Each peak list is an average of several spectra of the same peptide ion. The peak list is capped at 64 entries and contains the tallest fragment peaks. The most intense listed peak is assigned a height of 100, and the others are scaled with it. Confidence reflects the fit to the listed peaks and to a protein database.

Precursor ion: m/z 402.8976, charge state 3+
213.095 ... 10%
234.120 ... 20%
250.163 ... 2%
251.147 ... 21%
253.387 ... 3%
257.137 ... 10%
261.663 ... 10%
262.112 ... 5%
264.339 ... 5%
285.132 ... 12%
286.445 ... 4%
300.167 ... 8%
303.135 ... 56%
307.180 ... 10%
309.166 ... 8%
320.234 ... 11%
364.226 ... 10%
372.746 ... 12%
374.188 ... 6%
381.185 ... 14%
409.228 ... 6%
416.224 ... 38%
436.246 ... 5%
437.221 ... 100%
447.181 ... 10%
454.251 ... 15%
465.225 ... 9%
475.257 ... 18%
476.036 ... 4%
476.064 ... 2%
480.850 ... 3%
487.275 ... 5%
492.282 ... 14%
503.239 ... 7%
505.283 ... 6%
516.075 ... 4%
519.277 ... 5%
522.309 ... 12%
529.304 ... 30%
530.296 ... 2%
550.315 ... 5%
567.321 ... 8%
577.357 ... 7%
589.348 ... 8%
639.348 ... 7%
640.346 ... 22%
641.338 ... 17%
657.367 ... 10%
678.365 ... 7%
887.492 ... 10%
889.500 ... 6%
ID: LHWLQLLHF - secure, 99%
Explained intensity: 57%
Residues whose order the peaks leave open: L1-H2, H8-F9
Explained peaks: b2 251.147, y2-H2O 285.132, int. WL 300.167, y2 303.135, int. LLH 364.226, a3 409.228, y3 416.224, b3 437.221, int. QLLH 492.282, a4 522.309, y4 529.304, b4 550.315, y5-NH3 640.346, y5 657.367, b5 678.365, b7-NH3 887.492

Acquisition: Sample organism: Zea mays. Ions fragmented via CID.